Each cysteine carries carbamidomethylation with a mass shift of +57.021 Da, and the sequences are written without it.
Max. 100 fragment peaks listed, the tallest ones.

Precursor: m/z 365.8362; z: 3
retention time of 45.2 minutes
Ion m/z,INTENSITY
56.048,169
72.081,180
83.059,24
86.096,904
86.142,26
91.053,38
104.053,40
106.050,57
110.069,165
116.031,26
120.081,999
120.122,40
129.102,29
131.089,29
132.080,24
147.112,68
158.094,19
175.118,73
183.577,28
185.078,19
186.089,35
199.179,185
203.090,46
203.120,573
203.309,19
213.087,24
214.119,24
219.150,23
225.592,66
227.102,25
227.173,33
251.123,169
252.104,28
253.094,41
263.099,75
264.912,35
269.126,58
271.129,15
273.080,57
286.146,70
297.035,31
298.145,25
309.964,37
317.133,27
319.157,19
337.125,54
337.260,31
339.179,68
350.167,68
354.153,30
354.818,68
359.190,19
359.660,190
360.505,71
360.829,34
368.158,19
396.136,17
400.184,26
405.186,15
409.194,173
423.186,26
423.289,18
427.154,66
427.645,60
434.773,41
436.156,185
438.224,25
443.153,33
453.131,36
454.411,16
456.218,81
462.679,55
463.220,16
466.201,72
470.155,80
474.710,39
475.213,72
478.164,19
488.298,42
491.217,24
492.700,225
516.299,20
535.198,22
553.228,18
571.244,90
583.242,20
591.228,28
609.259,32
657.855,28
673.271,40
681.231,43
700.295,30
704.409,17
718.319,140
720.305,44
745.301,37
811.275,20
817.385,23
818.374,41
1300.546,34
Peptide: FMVFDHDGK (confidence 0.99)
Chemical formula: C50H70N12O14S | Calculated monoisotopic mass: 1094.4855 Da | Error: +1.1 ppm | Backbone bonds with an ion: 7 of 8 | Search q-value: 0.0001 | Protein: Glycerol kinase (glpK, I3R4Z8) | Protein positions: 19-27 | Protein's organism: Haloferax mediterranei
Peak labels:
ion	m/z
immonium V	72.081
immonium M	104.053
immonium H	110.069
immonium F	120.081
y1-18	129.102
y1	147.112
a2	251.123
y3	319.157
y6^2+	359.660
y7-18^2+	400.184
y7^2+	409.194
y4	456.218
y8-17^2+	466.201
y8^2+	474.710
y5-18	553.228
y5	571.244
y6-18	700.295
y6	718.319
y7	817.385

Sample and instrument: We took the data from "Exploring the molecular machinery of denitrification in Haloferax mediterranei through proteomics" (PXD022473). The sample comes from Haloferax mediterranei ATCC 33500. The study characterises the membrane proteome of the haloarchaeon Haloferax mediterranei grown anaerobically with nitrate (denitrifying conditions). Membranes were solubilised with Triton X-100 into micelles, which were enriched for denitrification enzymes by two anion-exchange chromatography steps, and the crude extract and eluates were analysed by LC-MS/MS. The sample: strain: R-4 (ATCC 33500); material: membrane fraction (detergent micelles); genotype: wild type; treatment: anaerobic with 50 mM nitrate (denitrifying); time: 6 days anaerobic incubation; medium: 20% salt water with 0.5% yeast extract; extract: Triton X-100 solubilised membrane proteins; method: reversed-phase peptide LC, positive ESI QTOF, Auto MS/MS. Enzyme: trypsin. Fragmentation type: CID.